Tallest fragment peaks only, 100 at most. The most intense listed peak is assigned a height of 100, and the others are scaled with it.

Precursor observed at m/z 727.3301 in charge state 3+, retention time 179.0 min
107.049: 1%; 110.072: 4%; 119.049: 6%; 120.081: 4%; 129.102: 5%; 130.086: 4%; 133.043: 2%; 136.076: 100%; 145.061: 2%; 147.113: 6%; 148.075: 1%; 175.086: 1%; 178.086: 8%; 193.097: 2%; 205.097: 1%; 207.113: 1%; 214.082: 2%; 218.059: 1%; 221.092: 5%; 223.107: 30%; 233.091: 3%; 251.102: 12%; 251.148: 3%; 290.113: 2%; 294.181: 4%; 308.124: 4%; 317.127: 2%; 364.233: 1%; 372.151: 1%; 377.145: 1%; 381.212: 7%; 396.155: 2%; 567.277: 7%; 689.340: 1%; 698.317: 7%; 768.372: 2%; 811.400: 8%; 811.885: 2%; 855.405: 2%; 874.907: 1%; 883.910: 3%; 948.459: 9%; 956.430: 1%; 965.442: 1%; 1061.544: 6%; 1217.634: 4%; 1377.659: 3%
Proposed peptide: YSYGSSGTC(cam)GVLHLMGESFK, probability 99%
Modifications: carbamidomethylation on C9; Molecular formula: C95H142N24O31S2; Theoretical neutral mass: 2178.9714 Da; Intensity explained: 91%; Organism: Bordetella bronchiseptica; Observed mass: 2178.968 Da; Order not fixed by the main ion series: Y1-S2, G7-T8, G10-V11, G16-E17
Annotated peaks: 147.113 (y1), 294.181 (y2), 381.212 (y3), 567.277 (y5), 698.317 (y6), 811.400 (y7), 948.459 (y8), 1061.544 (y9), 1217.634 (y11), 1377.659 (y12), 689.340 (y12++), 768.372 (y14++), 811.885 (y15++), 855.405 (y16++), 883.910 (y17++), 965.442 (y18++), 251.102 (b2), 129.102 (y1-H2O), 130.086 (y1-NH3), 874.907 (y17-H2O++), 956.430 (y18-H2O++), 233.091 (b2-H2O), 396.155 (b3-H2O), 223.107 (a2), 145.061 (int(GS)), 193.097 (int(YG-CO)), 218.059 (int(C(cam)G)), 221.092 (int(YG)), 251.148 (int(LH)), 290.113 (int(SYG-H2O)), 308.124 (int(SYG)), 317.127 (int(C(cam)GV)), 364.233 (int(LHL)), 110.072 (imm. H), 120.081 (imm. F), 133.043 (imm. C(cam)), 136.076 (imm. Y)

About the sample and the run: The origin of the sample is Bordetella bronchiseptica. The sample: material: cells; medium: Stainer-Scholte medium. The peptides come from proteins digested with trypsin. The instrument in this experiment was Q Exactive.